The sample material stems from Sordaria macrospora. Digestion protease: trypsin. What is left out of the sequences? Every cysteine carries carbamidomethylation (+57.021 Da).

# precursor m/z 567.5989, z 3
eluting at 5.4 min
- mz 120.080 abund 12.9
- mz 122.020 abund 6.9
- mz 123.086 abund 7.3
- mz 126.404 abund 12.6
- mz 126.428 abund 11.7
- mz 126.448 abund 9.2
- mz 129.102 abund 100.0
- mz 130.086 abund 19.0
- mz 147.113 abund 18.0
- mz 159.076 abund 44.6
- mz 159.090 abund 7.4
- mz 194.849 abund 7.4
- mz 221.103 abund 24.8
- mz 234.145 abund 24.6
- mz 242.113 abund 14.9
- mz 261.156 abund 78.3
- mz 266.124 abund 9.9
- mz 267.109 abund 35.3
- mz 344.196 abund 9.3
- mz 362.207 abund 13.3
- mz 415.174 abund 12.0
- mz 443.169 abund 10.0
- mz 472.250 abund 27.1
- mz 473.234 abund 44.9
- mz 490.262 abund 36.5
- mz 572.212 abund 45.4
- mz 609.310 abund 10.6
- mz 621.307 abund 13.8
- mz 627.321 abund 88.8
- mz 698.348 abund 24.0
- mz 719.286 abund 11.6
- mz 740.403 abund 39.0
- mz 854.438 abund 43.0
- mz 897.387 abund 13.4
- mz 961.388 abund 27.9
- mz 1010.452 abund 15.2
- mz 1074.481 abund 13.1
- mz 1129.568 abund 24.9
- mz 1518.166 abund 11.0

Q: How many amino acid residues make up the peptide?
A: Residues: 14.

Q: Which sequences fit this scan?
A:
#1 SAM(+15.99)HEFQNLHQQSK (98%)

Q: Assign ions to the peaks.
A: {"129.102": "y1-H2O", "627.321": "y5", "572.212": "b5", "473.234": "y4-NH3", "159.076": "b2", "854.438": "y7", "740.403": "y6", "490.262": "y4", "267.109": "internal-HE", "961.388": "b8", "472.250": "y4-H2O", "1129.568": "y9", "234.145": "y2", "698.348": "y11(2+)", "130.086": "y1-NH3", "147.113": "y1", "242.113": "b3-CH4SO", "621.307": "y10-NH3(2+)", "897.387": "b8-CH4SO", "362.207": "y3", "1074.481": "b9", "120.080": "imm(F)", "415.174": "b7-H2O(2+)", "719.286": "b6", "609.310": "y5-H2O", "443.169": "b4", "266.124": "internal-HQ", "344.196": "y3-H2O"}

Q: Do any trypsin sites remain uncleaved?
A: Count: 0.

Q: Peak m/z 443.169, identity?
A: The peak at m/z 443.169 is the ion b4, which here means the first 4 residues (SAMH), charge 1+.

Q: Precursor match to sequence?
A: Calculation gives m/z 567.5985, hence an error of +0.7 ppm.

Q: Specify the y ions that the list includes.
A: y1, y2, y3, y4, y5, y6, y7, y9 and y11.